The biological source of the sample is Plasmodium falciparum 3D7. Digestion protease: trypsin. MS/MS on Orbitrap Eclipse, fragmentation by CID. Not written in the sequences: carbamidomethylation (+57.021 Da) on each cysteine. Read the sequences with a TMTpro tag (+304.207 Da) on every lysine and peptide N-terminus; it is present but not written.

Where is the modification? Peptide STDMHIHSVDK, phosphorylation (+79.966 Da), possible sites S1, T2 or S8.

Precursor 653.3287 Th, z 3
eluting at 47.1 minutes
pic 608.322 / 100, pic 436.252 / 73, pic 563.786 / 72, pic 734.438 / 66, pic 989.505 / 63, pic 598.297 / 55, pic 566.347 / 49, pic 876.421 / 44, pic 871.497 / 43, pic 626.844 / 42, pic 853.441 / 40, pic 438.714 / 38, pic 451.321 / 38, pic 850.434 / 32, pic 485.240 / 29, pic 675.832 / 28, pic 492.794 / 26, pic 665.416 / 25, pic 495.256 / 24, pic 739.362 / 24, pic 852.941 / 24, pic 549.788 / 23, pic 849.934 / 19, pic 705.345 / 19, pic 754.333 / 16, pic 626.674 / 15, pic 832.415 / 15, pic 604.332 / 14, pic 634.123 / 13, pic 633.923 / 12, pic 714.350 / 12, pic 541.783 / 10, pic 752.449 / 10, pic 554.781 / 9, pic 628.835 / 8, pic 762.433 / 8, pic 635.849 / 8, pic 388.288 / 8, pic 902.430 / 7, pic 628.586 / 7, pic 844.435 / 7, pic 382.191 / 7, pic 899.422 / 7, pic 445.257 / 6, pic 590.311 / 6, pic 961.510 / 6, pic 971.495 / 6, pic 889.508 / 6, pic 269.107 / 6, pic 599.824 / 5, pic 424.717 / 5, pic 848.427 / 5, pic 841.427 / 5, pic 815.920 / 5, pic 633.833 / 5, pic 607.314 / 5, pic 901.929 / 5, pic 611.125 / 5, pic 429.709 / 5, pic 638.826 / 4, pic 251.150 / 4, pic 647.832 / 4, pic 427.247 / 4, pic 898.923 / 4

The peptide is STDMHIHS(+79.97)VDK; the site is S8. Placement on S8 fits b7²⁺ at 563.786, b3 at 608.322 and b6 at 989.505; placement on T2 does not. Looking at b7²⁺ at 563.786, b3 at 608.322 and b6 at 989.505, the match is with S8, not with S1.

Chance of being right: 0.99
Ions assigned: 251.15: int HI; 269.11: int MH; 382.19: int MHI; 429.71: b5-H2O²⁺; 436.25: y5-H3PO4²⁺; 438.71: b5²⁺; 451.32: y1; 485.24: y5²⁺; 492.79: y6-H3PO4²⁺; 495.26: b6²⁺; 541.78: y6²⁺; 554.78: b7-H2O²⁺; 563.79: b7²⁺; 566.35: y2; 590.31: b3-H2O; 598.30: b8-H3PO4²⁺; 608.32: b3; 626.84: y8-H3PO4²⁺; 647.83: b9-H3PO4²⁺; 665.42: y3; 675.83: y8²⁺; 705.35: b10-H3PO4²⁺; 734.44: y4-H3PO4; 739.36: b4; 754.33: b10²⁺; 832.42: y4; 848.43: a5; 871.50: y5-H3PO4; 876.42: b5; 961.51: a6; 971.50: b6-H2O; 989.51: b6